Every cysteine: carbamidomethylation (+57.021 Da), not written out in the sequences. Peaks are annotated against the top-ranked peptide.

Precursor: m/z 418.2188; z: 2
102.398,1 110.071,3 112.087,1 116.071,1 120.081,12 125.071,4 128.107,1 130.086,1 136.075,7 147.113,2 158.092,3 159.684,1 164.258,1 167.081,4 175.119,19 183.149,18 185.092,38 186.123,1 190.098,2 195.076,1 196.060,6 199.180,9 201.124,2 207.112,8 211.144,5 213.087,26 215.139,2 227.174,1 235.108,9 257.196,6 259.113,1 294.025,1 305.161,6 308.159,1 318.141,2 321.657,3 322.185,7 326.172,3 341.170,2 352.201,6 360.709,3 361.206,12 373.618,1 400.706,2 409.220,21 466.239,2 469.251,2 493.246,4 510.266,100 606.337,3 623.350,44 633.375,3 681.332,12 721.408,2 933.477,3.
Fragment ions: 175.119: y1 | 322.185: y2 | 409.220: y3 | 510.266: y4 | 623.350: y5 | 360.709: y6(2+) | 213.087: b2 | 326.172: b3 | 158.092: y1-NH3 | 305.161: y2-NH3 | 493.246: y4-NH3 | 195.076: b2-H2O | 308.159: b3-H2O | 185.092: a2 | 183.149: internal PI-CO | 207.112: internal SF-CO | 211.144: internal PI | 215.139: internal IT | 235.108: internal SF | 112.087: immonium R-NH3 | 120.081: immonium F
Putative peptide: DPITSFR
Reliability: 0.99
Modified residues: none | Formula: C37H58N10O12 | Monoisotopic mass: 834.4236 Da | Precursor error: -0.6 ppm | Explained intensity: 75% | Source protein: Pyruvate dehydrogenase E1 component subunit alpha (Pdha2, Q9W4H4) | Taxon: Drosophila melanogaster | Observed mass: 834.423 Da

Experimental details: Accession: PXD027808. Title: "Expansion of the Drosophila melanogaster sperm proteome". The sample analysed here came from Drosophila melanogaster. The proteins underwent trypsin digestion. The peptides were measured on Q Exactive.